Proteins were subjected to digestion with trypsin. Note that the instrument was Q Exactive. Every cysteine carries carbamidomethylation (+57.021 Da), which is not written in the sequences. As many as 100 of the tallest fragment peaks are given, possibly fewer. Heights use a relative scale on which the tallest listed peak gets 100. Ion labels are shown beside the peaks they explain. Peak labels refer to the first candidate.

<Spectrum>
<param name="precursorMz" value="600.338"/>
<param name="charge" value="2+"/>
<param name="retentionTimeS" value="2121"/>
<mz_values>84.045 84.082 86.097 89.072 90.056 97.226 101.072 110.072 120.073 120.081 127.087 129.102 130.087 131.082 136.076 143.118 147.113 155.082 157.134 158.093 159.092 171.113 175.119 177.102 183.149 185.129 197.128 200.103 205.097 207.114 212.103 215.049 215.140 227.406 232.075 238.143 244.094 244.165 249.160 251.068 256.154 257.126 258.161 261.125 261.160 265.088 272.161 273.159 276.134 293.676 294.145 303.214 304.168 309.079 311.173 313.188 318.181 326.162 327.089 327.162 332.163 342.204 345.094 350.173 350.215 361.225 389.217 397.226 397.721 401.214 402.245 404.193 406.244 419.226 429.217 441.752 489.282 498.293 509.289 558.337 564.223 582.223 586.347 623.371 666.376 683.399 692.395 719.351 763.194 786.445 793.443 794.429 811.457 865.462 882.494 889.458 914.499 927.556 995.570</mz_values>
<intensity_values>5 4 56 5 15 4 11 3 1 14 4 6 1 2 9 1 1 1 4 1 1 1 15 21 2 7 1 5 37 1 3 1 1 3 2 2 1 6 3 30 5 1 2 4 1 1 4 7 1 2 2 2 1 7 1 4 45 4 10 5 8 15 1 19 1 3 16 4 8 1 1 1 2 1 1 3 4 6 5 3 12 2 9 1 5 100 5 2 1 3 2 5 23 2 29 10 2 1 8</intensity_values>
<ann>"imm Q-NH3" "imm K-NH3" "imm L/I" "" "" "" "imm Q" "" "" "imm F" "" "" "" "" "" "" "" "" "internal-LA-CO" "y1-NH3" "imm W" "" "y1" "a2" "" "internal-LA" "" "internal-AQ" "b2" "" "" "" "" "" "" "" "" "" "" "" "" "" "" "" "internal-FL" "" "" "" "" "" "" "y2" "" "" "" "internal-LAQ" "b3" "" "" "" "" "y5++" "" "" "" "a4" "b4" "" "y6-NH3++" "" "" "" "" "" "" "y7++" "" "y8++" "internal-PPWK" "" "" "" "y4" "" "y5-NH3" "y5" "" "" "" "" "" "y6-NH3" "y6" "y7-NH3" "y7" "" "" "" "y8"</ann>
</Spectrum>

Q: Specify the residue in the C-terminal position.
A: The residue is arginine (R).

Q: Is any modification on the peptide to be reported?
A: None.

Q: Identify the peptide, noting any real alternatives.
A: {"GFLAQPPWKR": "99%"}

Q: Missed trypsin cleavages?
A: It contains 1, located after K9.